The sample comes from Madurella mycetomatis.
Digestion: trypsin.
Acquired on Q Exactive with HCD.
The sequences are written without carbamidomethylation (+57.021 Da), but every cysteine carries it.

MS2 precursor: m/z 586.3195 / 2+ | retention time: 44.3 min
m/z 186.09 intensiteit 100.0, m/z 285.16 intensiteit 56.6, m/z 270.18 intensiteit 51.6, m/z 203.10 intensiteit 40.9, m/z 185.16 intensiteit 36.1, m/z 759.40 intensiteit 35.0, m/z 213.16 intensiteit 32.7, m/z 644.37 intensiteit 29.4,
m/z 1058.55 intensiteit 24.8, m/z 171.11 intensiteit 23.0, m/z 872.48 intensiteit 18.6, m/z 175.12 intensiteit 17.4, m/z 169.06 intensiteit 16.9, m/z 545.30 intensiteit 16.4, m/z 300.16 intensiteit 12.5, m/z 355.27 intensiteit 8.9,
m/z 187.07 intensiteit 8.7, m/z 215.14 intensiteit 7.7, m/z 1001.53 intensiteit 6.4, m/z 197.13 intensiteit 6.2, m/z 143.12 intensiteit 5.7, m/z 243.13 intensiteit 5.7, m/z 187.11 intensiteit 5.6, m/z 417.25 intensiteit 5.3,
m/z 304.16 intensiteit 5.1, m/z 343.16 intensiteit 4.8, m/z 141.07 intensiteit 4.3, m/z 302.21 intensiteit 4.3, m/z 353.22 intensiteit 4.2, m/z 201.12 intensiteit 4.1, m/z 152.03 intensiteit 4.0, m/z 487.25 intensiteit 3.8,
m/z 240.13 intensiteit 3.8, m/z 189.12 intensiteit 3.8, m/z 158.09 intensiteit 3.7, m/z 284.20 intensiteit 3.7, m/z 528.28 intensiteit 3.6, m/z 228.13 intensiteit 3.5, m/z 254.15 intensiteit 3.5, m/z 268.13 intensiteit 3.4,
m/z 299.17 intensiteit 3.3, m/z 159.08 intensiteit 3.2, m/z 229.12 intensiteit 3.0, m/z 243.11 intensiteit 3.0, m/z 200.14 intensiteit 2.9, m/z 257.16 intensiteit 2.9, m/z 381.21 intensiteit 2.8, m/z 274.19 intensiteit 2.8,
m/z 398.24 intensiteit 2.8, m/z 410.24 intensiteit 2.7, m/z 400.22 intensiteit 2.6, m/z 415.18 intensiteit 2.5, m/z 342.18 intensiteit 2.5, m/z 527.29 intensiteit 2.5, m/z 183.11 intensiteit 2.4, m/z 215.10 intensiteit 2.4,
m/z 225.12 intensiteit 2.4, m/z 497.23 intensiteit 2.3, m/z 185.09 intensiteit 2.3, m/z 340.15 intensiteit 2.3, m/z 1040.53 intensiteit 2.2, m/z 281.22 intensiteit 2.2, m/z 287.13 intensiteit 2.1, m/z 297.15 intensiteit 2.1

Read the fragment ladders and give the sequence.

For precursor m/z 586.3195 and charge 2+: neutral mass 1170.624 Da.

y-ion ladder, read starting at the C-terminus, from H2O plus a proton (19.018):
y1 175.12: +156.10 = R
y2 304.16: +129.04 = E
y3 417.25: +113.09 = L/I
y4 545.30: +128.05 = Q
y5 644.37: +99.07 = V
y6 759.40: +115.03 = D
y7 872.48: +113.08 = L/I
y8 1001.53: +129.05 = E
y9 1058.55: +57.02 = G
Remainder from the last y ion to MH+: 113.08 = L/I

From a start of one proton (1.007), the b ions read from the N-terminal end:
b2 171.11: +170.10 = a gap, perhaps A + V, or G + L/I
b3 300.16: +129.05 = E

LGELDVQLER, calculated mass 1170.624 Da, is the peptide that was matched. The steps do not tell L from I, so the letters chosen there are not shown by the ladders.

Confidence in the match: very strong
Identified fragments: y1 +R 175.12, y2 +E 304.16, y3 +L 417.25, y4 +Q 545.30, y5 +V 644.37, y6 +D 759.40, y7 +L 872.48, y8 +E 1001.53, y9 +G 1058.55, b2 +LG 171.11, b3 +E 300.16, y1-NH3 158.09, y2-NH3 287.13, y3-NH3 400.22, y4-H2O 527.29, y4-NH3 528.28, y9-H2O 1040.53, a2 143.12, int DVQ 343.16, int GELD 415.18